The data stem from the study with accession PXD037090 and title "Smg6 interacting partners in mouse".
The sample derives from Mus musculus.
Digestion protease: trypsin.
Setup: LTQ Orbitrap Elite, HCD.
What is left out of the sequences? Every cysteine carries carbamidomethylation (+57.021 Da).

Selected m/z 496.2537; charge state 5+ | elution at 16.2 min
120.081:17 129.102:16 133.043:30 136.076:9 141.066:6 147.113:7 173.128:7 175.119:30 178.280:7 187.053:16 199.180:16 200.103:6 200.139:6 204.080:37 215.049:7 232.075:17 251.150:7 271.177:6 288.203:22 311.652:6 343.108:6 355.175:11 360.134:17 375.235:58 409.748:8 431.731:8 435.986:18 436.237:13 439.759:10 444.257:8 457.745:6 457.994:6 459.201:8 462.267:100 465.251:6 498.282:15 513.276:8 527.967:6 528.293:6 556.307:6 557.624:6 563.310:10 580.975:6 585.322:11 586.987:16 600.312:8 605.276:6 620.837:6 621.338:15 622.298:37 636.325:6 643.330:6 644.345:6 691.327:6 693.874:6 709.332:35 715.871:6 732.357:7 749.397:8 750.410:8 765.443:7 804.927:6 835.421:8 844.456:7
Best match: CAQVLHVDYGRKELVSCSSLR [99%]
Formula: C104H173N33O33S2
Calculated mass: 2476.2315 Da
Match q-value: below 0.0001
Source protein: Tudor domain-containing protein 6 (Tdrd6, P61407)
Residues: 339-359
Organism: Mus musculus
Observed mass: 2476.232 Da
Peak annotations:
175.119  y1
288.203  y2
375.235  y3
462.267  y4
622.298  y5
311.652  y5 2+
749.397  y19 3+
232.075  b2
360.134  b3
459.201  b4
355.175  b6 2+
835.421  b14 2+
271.177  y2-NH3
444.257  y4-H2O
605.276  y5-NH3
343.108  b3-NH3
133.043  a1
204.080  a2
200.103  AQ internal
251.150  LH internal
136.076  imm Y